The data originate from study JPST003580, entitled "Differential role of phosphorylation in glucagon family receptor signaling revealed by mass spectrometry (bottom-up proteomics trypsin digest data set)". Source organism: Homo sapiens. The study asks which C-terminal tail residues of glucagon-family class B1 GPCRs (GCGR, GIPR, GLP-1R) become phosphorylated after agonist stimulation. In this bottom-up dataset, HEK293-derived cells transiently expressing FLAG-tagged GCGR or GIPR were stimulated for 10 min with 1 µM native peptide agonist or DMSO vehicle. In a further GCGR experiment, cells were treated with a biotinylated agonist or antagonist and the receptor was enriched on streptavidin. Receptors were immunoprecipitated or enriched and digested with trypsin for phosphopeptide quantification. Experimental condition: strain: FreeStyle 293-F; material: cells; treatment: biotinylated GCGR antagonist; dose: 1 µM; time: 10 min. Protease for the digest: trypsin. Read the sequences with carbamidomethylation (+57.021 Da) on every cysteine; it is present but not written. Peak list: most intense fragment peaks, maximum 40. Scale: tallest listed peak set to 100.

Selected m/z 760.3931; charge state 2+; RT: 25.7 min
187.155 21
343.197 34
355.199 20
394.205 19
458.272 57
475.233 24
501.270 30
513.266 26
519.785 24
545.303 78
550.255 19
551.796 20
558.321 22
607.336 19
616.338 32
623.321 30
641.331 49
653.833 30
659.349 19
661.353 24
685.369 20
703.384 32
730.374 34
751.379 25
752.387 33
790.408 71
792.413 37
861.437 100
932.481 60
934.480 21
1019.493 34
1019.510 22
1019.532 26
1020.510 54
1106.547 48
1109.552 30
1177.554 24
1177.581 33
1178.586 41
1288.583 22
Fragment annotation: 458.272 = y4+, 545.303 = y5+, 616.338 = y6+, 703.384 = y7+, 790.408 = y8+, 861.437 = y9+, 932.481 = y10+, 1019.510 = y11+, 1106.547 = y12+, 1177.581 = y13+, 343.197 = b3+, 501.270 = b5+, 659.349 = b7+, 730.374 = b8+, 685.369 = y7-H2O+, 641.331 = b7-H2O+, 751.379 = prec-H2O++, 355.199 = internal ASPV, 1178.586 = y13+ 13C
Peptide candidates:
1) TLQASSAASSASPVSR, 99%
PTMs: none
Chemical formula: C61H106N20O25
Calculated mass: 1518.7638 Da
Bond coverage: 10 of 15
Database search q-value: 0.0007
Protein: DNA repair protein XRCC1 (XRCC1, P18887)
Protein positions: 215-230
Neutral mass: 1518.772 Da
Order not fixed by the main ion series: T1-Q3, P13-R16